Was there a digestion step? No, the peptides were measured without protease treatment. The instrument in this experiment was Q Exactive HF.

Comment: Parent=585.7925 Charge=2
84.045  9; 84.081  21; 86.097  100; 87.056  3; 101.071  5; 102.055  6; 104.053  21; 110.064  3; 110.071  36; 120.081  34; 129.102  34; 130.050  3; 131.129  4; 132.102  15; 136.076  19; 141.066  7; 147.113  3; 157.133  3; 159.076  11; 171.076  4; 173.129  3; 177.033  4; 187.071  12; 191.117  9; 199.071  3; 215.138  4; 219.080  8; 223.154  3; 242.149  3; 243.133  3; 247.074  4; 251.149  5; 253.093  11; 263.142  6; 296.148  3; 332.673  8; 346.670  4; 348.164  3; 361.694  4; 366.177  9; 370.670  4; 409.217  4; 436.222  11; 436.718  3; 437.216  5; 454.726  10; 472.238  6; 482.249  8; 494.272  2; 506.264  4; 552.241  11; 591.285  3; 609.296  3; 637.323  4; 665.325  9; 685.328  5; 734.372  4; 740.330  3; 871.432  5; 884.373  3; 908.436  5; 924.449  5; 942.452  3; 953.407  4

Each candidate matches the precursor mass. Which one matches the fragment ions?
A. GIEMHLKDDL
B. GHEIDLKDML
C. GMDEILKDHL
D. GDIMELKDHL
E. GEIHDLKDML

E, namely GEIHDLKDML. Ion matches (b and y): 4 for A, 9 for B, 1 for C, 1 for D and 11 for E.

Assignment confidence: 0.99
Identified fragments:
y1 +L: 132.102
y2 +M: 263.142
y4 +KD: 506.264
y6 +DL: 734.372
y7 +H: 871.432
y7++: 436.222
b2 +GE: 187.071
b4 +IH: 437.216
b5 +D: 552.241
b6 +L: 665.325
b8++ +KD: 454.726
a2: 159.076
a4: 409.217
internal EI-CO: 215.138
internal DM-CO: 219.080
internal IH-CO: 223.154
internal EI: 243.133
internal DM: 247.074
internal IH: 251.149
internal HD: 253.093
internal IHD: 366.177
internal DLKD: 472.238
internal HDLK: 494.272
E-H2O immonium: 84.045
K-NH3 immonium: 84.081
L/I immonium: 86.097
E immonium: 102.055
M immonium: 104.053
H immonium: 110.071